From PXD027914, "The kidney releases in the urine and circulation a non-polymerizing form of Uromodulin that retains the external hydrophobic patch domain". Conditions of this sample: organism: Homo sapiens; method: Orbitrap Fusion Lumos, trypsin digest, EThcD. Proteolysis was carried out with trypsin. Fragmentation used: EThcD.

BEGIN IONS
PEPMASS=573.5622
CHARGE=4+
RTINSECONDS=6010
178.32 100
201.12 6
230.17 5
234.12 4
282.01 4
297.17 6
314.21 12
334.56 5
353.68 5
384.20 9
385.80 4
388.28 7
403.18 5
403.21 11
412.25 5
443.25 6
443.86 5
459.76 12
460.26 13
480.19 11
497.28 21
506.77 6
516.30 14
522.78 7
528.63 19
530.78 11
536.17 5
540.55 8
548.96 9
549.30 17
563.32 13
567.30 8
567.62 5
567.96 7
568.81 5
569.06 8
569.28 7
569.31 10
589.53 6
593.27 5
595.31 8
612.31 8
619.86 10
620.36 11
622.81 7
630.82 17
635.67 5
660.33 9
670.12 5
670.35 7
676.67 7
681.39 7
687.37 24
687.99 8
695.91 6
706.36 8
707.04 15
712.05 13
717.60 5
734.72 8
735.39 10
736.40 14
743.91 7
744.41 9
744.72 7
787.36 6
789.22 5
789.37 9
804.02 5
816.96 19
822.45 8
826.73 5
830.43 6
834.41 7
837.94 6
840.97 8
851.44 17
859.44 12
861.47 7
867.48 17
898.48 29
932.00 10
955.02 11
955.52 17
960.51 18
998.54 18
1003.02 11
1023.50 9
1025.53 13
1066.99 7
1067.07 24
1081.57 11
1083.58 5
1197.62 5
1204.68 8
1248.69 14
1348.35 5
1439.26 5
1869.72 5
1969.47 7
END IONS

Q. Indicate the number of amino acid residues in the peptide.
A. A total of 21 residues.

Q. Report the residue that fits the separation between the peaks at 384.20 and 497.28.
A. The step is 113.08; leucine or isoleucine (L/I) has residue mass 113.08 and matches it.

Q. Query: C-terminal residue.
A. Lysine, symbol K.

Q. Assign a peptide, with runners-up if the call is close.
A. AAHSIDLPLIAERVETEGELK [99%]

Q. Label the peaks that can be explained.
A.
| m/z | ion |
|---|---|
| 530.78 | y9^2+ |
| 595.31 | y10^2+ |
| 630.82 | y11^2+ |
| 687.37 | y12^2+ |
| 528.63 | y14^3+ |
| 660.33 | z6 |
| 789.37 | z7 |
| 522.78 | z9^2+ |
| 622.81 | z11^2+ |
| 840.97 | z15^2+ |
| 898.48 | z16^2+ |
| 955.02 | z17^2+ |
| 998.54 | z18^2+ |
| 1067.07 | z19^2+ |
| 735.39 | z20^3+ |
| 403.21 | b8^2+ |
| 459.76 | b9^2+ |
| 516.30 | b10^2+ |
| 297.17 | c3 |
| 384.20 | c4 |
| 497.28 | c5 |
| 612.31 | c6 |
| 822.45 | c8 |
| 1248.69 | c12 |
| 816.96 | c15^2+ |
| 867.48 | c16^2+ |
| 932.00 | c17^2+ |
| 960.51 | c18^2+ |
| 1081.57 | c20^2+ |
| 569.06 | prec-H2O^4+ |
| 569.31 | prec-NH3^4+ |
| 201.12 | int. SI |
| 460.26 | b9^2+ isotope |
| 955.52 | z17^2+ isotope |

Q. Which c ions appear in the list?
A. c3, c4, c5, c6, c8, c12, c15, c16, c17, c18 and c20.

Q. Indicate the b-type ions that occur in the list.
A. b8, b9 and b10.

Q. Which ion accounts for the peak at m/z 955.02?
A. m/z 955.02 is z17^2+: the last 17 residues (IDLPLIAERVETEGELK), charge 2+.